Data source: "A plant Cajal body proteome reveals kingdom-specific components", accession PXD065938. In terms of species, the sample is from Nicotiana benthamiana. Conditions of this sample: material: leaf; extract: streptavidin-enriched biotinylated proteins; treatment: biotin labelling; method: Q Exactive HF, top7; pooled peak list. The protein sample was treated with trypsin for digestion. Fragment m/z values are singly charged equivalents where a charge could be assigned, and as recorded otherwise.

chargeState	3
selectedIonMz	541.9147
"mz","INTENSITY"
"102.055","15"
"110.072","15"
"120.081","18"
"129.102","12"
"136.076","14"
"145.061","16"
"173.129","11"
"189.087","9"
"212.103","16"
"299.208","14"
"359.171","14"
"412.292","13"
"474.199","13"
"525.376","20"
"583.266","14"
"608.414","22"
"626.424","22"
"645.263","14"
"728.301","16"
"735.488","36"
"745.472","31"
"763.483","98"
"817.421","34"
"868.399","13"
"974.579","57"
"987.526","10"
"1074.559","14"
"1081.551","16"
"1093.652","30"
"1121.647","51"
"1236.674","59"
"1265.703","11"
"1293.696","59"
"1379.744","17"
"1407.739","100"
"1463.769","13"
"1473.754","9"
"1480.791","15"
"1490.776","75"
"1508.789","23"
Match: SGEEM(ox)SGISFHLGEK
Conf.: 90%
Chemical formula: C68H106N18O26S
Calculated mass: 1622.7246 Da
Share of listed intensity explained: 13%
Bonds covered: 4 of 14
Protein match: Titin isoform X1 (LOC107827382, A0A1S4D973)
Observed mass: 1622.722 Da
Peak identities: 102.055: Imm-E, 110.072: Imm-H, 120.081: Imm-F, 129.102: y1-H2O, 145.061: b2, 817.421: y7, 987.526: y9, 1074.559: y10